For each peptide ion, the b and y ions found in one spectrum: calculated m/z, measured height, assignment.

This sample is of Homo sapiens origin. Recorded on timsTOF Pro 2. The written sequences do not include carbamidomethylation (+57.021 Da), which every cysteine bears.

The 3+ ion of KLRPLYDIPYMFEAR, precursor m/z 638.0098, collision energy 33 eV
(246.156, 10) y(2)
(398.287, 59) b(3)
(443.761, 100) b(7)^2
(457.215, 20) y(7)^2
(500.303, 70) b(8)^2
(522.267, 81) y(4)
(608.424, 19) b(5)
(630.361, 45) b(10)^2
(653.308, 72) y(5)
(771.488, 20) b(6)
(816.371, 21) y(6)
(886.515, 48) b(7)
(913.424, 65) y(7)
(999.599, 34) b(8)
(1026.508, 23) y(8)

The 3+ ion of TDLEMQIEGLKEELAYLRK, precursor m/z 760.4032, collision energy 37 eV
(217.082, 17) b(2)
(303.214, 14) y(2)
(325.703, 15) y(5)^2
(330.166, 40) b(3)
(382.245, 33) y(6)^2
(416.298, 34) y(3)
(446.766, 6) y(7)^2
(459.209, 88) b(4)
(575.335, 56) y(9)^2
(579.361, 44) y(4)
(590.249, 33) b(5)
(650.398, 35) y(5)
(660.388, 28) y(11)^2
(718.308, 26) b(6)
(724.909, 35) y(12)^2
(763.482, 27) y(6)
(781.451, 54) y(13)^2
(831.392, 12) b(7)
(845.480, 32) y(14)^2
(892.525, 12) y(7)
(911.001, 100) y(15)^2
(975.522, 98) y(16)^2
(1017.456, 16) b(9)
(1021.568, 22) y(8)
(1032.064, 61) y(17)^2
(1089.577, 38) y(18)^2
(1149.663, 27) y(9)
(1262.747, 15) y(10)
(1319.768, 5) y(11)
(1448.811, 11) y(12)
(1516.720, 16) b(13)

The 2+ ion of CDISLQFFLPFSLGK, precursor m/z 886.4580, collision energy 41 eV
(276.065, 45) b(2)
(317.218, 15) y(3)
(389.149, 100) b(3)
(404.250, 7) y(4)
(476.181, 35) b(4)
(551.319, 21) y(5)
(589.265, 5) b(5)
(648.372, 66) y(6)
(717.324, 20) b(6)
(761.456, 30) y(7)
(864.392, 7) b(7)
(908.524, 15) y(8)
(1011.460, 8) b(8)
(1055.592, 18) y(9)
(1124.544, 3) b(9)
(1183.651, 12) y(10)
(1296.735, 4) y(11)
(1383.767, 3) y(12)

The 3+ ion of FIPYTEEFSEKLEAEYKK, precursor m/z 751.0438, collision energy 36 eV
(261.160, 37) b(2)
(275.208, 82) y(2)
(438.271, 22) y(3)
(440.742, 52) y(7)^2
(567.314, 86) y(4)
(612.827, 91) y(10)^2
(638.351, 41) y(5)
(742.869, 22) b(12)^2
(750.883, 51) y(12)^2
(751.366, 43) b(6)
(767.393, 9) y(6)
(815.404, 20) y(13)^2
(865.928, 47) y(14)^2
(880.477, 17) y(7)
(947.459, 10) y(15)^2
(995.986, 100) y(16)^2
(1008.572, 9) y(8)
(1224.647, 23) y(10)
(1371.715, 11) y(11)

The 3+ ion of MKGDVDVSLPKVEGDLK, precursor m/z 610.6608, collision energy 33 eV
(443.256, 17) y(8)^2
(561.288, 46) y(5)
(699.896, 60) y(13)^2
(745.355, 61) b(7)
(785.920, 78) y(15)^2
(885.504, 100) y(8)
(998.588, 29) y(9)
(1085.620, 14) y(10)